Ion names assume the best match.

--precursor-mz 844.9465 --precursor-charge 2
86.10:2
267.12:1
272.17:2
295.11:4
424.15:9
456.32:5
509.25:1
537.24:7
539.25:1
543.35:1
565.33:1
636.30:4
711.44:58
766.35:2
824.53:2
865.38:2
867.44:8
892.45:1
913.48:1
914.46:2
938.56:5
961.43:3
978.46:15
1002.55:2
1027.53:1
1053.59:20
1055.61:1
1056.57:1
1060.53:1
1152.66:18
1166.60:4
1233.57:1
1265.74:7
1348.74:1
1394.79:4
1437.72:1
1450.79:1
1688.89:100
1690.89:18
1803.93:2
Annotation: 1688.89 = p | 711.44 = y7 | 1053.59 = y10 | 1152.66 = y11 | 978.46 = b8 | 424.15 = b3 | 537.24 = b4 | 1265.74 = y12 | 938.56 = y9 | 456.32 = y4 | 636.30 = b5 | 1394.79 = y13 | 295.11 = b2 | 961.43 = b8-NH3 | 824.53 = y8 | 86.10 = imm(L/I) | 865.38 = b7 | 914.46 = b8-CH4SO | 565.33 = internal PASPVI | 1233.57 = b11 | 543.35 = y5 | 267.12 = a2
Top hit: M(ox)FELVDNIPASPVIK
Estimated probability: 99%
Formula: C77H125N17O23S; Calculated mass: 1687.8855 Da; Precursor error: -4.2 ppm; Matched intensity: 84%; Cleavages seen: 9 of 14; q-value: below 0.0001; Residues whose order the peaks leave open: M1-F2, P9-A10, P12-K15

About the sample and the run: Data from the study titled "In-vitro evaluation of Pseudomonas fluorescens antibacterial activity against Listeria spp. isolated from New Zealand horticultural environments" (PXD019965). In terms of species, the sample is from Pseudomonas fluorescens. Pseudomonas fluorescens isolates from an apple packhouse that inhibit Listeria on solid media were profiled by whole-cell lysate proteomics to compare secretion system proteins, especially the type VI secretion system, among strains. Four strains were analysed. Sample conditions: material: cells; medium: BHI broth; time: 24 h growth; extract: whole-cell lysate, tryptic digest. Peptides were produced with trypsin as the protease. These spectra were measured on TripleTOF 6600.